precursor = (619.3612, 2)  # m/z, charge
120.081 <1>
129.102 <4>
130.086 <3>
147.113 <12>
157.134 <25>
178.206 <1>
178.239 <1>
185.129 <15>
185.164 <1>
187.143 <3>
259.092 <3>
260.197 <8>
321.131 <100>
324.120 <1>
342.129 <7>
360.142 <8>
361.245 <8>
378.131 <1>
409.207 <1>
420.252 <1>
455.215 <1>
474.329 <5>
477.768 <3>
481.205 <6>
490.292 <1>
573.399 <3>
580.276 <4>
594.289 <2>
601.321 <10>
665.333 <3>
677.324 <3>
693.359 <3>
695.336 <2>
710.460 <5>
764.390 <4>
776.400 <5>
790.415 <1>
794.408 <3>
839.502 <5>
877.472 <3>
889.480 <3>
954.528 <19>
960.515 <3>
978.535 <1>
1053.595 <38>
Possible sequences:
* AIVDEHVLTIK (prob. 0.99)
Molecular formula: C56H96N14O17 | Calculated mass: 1236.7078 Da | Explained intensity: 51% | Bonds covered: 9 of 10 | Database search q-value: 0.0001 | Protein's organism: Trichoplusia ni | Neutral mass: 1236.708 Da
Fragment annotation:
y1	147.113
y2	260.197
y3	361.245
y4	474.329
y5	573.399
y6	710.460
y7	839.502
y7^2	420.252
y8	954.528
y8^2	477.768
y9	1053.595
b2	185.129
b6	665.333
b7	764.390
b8	877.472
b9	978.535
y1-18	129.102
y1-17	130.086
b9-18	960.515
a2	157.134
internal VDEH	481.205

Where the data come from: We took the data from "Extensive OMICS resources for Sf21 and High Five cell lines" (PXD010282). Species listed for the study: Spodoptera frugiperda and Trichoplusia ni. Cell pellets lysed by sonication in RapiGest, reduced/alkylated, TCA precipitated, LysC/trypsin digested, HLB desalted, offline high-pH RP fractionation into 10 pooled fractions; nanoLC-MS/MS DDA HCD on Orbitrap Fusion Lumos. Experimental condition: strain: High Five; material: cells; extract: tryptic peptides, high pH reversed-phase prefractionated; method: MaxQuant Andromeda peak list, HCD FTMS. Enzymatic digestion was performed using trypsin. Peaks come from MaxQuant's processed lists, in which most multiply charged fragments are given as 1+.